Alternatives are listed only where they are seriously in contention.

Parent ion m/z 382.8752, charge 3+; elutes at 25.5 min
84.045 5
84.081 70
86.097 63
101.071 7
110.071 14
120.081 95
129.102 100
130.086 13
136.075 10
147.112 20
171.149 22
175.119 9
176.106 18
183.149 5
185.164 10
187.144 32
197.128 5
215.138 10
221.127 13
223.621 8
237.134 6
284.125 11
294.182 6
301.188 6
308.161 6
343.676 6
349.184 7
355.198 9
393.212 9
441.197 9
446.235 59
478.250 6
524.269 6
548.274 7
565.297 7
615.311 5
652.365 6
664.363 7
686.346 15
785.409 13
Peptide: FTIVAHTTEK
P(correct): 99%
Theoretical neutral mass: 1145.6081 Da
Error: -3.7 ppm
Explained intensity: 61%
Bond coverage: 5 of 9
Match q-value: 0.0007
Neutral mass: 1145.604 Da
Ion assignments: 147.112 -> y1; 478.250 -> y4; 615.311 -> y5; 308.161 -> y5^2; 686.346 -> y6; 343.676 -> y6^2; 785.409 -> y7; 393.212 -> y7^2; 129.102 -> y1-H2O; 130.086 -> y1-NH3; 221.127 -> a2; 84.045 -> E-H2O immonium; 84.081 -> K-NH3 immonium; 86.097 -> L/I immonium; 110.071 -> H immonium; 120.081 -> F immonium

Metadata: Biological source: Maribacter sp. MAR_2009_72. The sample: strain: MAR_2009_72 (DSM 29384); material: cells; medium: HaHa_100V with 0.3 g/L casamino acids; treatment: galactose; dose: 2 g/L; time: harvest at OD600 0.25. Cleaved with trypsin. Fragmentation was carried out by HCD, with Q Exactive HF as the instrument.